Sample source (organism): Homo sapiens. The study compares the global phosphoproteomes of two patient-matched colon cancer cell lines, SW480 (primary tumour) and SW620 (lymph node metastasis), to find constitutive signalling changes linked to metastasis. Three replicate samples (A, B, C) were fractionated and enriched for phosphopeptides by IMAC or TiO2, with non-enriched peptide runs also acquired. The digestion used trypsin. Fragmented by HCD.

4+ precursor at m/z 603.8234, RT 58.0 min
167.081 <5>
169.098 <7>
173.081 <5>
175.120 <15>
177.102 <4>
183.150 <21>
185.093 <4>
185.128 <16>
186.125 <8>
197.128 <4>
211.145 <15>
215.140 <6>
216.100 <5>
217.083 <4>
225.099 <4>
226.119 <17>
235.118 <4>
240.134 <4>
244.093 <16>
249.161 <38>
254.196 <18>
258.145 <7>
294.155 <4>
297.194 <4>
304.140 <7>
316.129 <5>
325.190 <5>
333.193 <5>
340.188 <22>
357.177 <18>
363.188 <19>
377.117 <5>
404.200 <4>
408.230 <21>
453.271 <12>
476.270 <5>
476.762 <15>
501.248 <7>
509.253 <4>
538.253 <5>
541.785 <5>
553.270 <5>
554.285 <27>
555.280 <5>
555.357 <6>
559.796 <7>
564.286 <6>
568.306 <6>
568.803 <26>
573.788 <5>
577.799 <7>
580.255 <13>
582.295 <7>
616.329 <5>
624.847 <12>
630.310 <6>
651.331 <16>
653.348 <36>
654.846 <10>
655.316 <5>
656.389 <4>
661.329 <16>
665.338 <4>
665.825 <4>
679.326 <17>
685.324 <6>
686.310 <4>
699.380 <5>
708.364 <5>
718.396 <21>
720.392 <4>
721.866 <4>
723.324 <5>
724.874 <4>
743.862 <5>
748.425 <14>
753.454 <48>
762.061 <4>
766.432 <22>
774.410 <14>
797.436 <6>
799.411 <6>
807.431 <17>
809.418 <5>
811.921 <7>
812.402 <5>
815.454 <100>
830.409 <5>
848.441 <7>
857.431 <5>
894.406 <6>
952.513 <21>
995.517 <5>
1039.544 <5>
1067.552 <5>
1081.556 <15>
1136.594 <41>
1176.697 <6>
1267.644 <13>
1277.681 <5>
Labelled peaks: y3+ (363.188) | y4+ (476.270) | y6+ (718.396) | y7+ (815.454) | y7++ (408.230) | y8+ (952.513) | y8++ (476.762) | y9+ (1039.544) | y10+ (1136.594) | y10++ (568.803) | y20+++ (762.061) | b2+ (186.125) | b3+ (333.193) | b5+ (580.255) | b6+ (679.326) | b10++ (582.295) | b14++ (799.411) | y2-H2O+ (258.145) | y5-H2O++ (294.155) | y7-H2O+ (797.436) | y10-H2O++ (559.796) | b2-NH3+ (169.098) | b10-NH3++ (573.788) | a6+ (651.331) | internal PLE (340.188) | internal NEL (357.177) | internal ELLP (453.271) | internal PSHPLE (661.329)
Proposed sequence: KGFSC(cam)VKNELLPSHPLELSEK, 0.99
Precursor mass error: +5.2 ppm | Matched intensity: 41% | Bonds covered: 13 of 20 | Precursor neutral mass: 2411.264 Da | Order not shown by the fragments: S4-C5, K7-L10, L16-E17, S19-K21
Probable co-eluting peptide: YIGTGHADTTKWEWLVNQHR, charge 4, m/z 603.80; its peaks: y1+ (175.120) | y4+ (554.285) | y5+ (653.348) | y6+ (766.432) | y8+ (1081.556) | y9+ (1267.644)